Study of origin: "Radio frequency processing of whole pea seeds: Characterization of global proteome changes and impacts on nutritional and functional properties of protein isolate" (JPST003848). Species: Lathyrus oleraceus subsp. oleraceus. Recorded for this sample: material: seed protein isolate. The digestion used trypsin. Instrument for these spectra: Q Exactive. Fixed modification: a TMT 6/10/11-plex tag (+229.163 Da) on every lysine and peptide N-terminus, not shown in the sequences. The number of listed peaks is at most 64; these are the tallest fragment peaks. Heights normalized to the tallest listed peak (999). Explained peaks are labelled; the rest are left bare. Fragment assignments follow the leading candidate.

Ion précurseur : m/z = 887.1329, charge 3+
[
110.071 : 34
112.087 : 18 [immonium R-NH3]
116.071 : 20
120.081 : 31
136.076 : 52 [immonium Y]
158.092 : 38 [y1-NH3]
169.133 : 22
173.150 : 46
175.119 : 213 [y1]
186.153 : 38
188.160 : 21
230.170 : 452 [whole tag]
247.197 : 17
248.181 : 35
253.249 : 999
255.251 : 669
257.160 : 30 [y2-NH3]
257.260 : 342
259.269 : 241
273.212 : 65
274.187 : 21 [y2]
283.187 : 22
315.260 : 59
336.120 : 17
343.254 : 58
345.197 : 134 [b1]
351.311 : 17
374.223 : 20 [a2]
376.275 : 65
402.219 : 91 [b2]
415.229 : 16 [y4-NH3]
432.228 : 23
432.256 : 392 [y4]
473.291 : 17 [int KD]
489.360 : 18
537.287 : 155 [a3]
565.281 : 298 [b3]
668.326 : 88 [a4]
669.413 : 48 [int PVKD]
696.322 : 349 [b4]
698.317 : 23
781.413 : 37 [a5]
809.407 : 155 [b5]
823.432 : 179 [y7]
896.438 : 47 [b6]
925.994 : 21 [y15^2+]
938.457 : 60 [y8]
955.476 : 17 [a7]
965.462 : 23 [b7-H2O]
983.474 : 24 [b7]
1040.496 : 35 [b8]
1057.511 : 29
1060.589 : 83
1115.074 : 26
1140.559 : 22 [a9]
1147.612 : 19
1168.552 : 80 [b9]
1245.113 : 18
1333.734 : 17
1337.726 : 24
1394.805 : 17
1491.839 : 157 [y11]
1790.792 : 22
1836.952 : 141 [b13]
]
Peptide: DGYMISSGQPVKDYIDSAVR
Probability: 99%
PTMs: only the fixed ones
Measured neutral mass: 2658.377 Da
Order not shown by the fragments: P10-K12, Y14-D16, S17-A18